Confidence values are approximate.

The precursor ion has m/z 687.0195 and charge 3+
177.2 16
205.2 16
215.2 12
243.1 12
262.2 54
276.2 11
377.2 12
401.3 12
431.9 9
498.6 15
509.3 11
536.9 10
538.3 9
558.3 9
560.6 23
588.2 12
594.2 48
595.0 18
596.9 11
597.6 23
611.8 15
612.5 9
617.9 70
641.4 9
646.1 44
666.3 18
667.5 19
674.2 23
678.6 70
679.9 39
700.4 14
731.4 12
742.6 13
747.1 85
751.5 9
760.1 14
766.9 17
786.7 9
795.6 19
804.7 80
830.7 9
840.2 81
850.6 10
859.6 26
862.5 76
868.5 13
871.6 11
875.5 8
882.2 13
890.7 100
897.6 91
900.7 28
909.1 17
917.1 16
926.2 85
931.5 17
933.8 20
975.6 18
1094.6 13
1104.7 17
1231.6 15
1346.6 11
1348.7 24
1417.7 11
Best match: ELVNAAIDEELPVQHPER
Assignment confidence: 0.99
Modified residues: none
Calculated monoisotopic mass: 2058.0382 Da
Mass error: -0.7 ppm
Explained intensity: 18%
Backbone bonds with an ion: 11 of 17
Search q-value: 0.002
Residues whose order the peaks leave open: E1-L2, N4-A5, D8-E9, P12-V13, P16-R18
Fragment matches: a2 = 215.2; b2 = 243.1; y3 = 401.3; y7++ = 431.9; b5-H2O = 509.3; y4 = 538.3; y5 = 666.3; y12++ = 731.4; y13++ = 766.9; y15-H2O++ = 850.6; y15++ = 859.6; y7 = 862.5; y16++ = 909.1; y8 = 975.6; y9 = 1104.7; y11 = 1348.7

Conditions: Sample conditions: run type: fraction series; organism: Candidatus Nanohaloarchaeum antarcticus with Halorubrum lacusprofundi (enrichment co-culture); material: cells (whole cell protein extract); extract: SDS-PAGE gel slice, in-gel trypsin digest; fraction: gel slice below 52 kDa. Digestion protease: trypsin. What were the spectra measured on? Orbitrap Fusion Lumos. Fragment masses are of low resolution, good to about 0.5 m/z.